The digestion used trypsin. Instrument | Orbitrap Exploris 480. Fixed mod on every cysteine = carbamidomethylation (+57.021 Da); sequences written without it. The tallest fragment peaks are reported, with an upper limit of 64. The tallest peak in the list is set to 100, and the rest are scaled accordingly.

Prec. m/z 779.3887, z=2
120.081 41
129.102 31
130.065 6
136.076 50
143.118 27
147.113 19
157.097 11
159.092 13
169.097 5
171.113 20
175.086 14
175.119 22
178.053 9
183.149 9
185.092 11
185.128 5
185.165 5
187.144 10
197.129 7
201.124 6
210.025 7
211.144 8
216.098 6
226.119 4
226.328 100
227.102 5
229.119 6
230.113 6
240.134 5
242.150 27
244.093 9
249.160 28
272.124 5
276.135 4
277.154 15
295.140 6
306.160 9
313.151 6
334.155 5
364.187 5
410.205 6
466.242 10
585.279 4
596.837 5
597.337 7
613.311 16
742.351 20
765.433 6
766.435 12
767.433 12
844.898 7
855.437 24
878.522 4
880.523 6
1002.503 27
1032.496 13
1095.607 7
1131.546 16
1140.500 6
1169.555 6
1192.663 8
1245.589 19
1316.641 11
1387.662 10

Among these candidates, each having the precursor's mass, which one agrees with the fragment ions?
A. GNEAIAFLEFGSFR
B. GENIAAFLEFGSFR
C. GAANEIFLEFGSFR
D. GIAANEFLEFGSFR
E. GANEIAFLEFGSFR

Pick D, GIAANEFLEFGSFR. Matched b and y ions by option: 6 for A, 6 for B, 6 for C, 11 for D and 6 for E.

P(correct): 0.99
Fragment annotation:
- imm F, 120.081
- a2, 143.118
- y8, 1002.503
- b3, 242.150
- y7, 855.437
- y1, 175.119
- b2, 171.113
- y6, 742.351
- y10, 1245.589
- y5, 613.311
- y9, 1131.546
- y4, 466.242
- y12, 1387.662
- b5-NH3, 410.205